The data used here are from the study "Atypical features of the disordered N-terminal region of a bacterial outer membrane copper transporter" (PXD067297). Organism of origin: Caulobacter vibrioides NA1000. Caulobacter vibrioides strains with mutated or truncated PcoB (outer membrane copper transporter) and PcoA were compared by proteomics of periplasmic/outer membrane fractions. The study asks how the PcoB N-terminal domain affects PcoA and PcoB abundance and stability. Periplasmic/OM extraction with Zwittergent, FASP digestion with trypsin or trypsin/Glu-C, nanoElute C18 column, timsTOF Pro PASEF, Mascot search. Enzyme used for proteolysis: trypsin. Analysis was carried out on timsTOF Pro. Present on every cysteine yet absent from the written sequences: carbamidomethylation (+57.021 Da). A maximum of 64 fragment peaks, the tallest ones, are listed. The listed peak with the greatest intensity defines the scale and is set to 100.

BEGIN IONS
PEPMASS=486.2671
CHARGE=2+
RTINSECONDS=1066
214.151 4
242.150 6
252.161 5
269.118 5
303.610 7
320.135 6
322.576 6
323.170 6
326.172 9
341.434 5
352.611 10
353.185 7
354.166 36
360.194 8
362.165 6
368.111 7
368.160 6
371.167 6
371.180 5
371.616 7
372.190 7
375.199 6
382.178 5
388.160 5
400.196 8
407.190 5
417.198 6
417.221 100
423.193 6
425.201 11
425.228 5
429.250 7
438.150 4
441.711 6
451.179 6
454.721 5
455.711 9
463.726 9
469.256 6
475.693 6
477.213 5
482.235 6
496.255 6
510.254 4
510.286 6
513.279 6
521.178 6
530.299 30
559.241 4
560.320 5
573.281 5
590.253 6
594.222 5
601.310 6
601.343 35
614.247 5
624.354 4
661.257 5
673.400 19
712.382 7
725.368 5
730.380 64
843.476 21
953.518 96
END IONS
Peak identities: 214.15 [a2]; 242.15 [b2]; 353.19 [b3-H2O]; 354.17 [b3-NH3]; 360.19 [y3]; 400.20 [y4-NH3]; 417.22 [y4]; 425.20 [b4-NH3]; 513.28 [y5-NH3]; 530.30 [y5]; 601.34 [y6]; 712.38 [y7-H2O]; 730.38 [y7]; 843.48 [y8]
Likeliest peptide: QLEAIGGQR (confidence 99%)
Chemical formula: C40H70N14O14
Calculated monoisotopic mass: 970.5196 Da
Precursor mass error: +0.1 ppm
Bond coverage: 6 of 8
Protein: 3-oxoadipyl-CoA thiolase (CCNA_01168, A0A0H3C6M9)
Species: Caulobacter vibrioides
Observed mass: 970.520 Da